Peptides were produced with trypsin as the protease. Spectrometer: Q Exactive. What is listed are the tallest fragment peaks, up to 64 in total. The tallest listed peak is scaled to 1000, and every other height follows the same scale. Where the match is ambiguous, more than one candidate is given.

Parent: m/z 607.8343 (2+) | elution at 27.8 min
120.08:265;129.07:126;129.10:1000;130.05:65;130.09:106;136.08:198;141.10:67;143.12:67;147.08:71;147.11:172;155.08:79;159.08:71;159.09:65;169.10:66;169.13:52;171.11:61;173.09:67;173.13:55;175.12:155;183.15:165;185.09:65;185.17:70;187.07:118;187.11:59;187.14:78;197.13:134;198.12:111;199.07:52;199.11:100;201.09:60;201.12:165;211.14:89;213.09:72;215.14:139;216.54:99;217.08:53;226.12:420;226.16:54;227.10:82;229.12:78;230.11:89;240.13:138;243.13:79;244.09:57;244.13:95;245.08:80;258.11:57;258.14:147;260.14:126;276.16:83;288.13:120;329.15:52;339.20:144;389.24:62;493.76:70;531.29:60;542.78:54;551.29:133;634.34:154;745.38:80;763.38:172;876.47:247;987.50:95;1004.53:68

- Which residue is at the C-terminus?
  Lysine, K.

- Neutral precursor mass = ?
  1213.654 Da, calculated as (m/z − 1.00728) × 2.

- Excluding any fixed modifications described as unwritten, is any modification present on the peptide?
  No, none to report.

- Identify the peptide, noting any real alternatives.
  LPQLEGSTLEK
Match confidence: fairly high, 90%
Alternatives: LPQLEGSTIEK (very low, 10%)
Mass alone cannot separate the I and L versions.

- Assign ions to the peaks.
  129.10  y1-H2O+
130.09  y1-NH3+
147.11  y1+
183.15  a2+
211.14  b2+
258.14  y2-H2O+
276.16  y2+
339.20  b3+
389.24  y3+
493.76  y9-H2O++
542.78  y10-NH3++
551.29  y10++
634.34  y6+
745.38  y7-H2O+
763.38  y7+
876.47  y8+
987.50  y9-NH3+
1004.53  y9+

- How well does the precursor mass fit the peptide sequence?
  The expected m/z is 607.8350, making the error -1.1 ppm.

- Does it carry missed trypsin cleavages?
  It has none.

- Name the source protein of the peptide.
  Transketolase (AA0117_g10741, A0A177DW17, Alternaria alternata), residues 530 to 540; it is shared, with other genes numbering 1.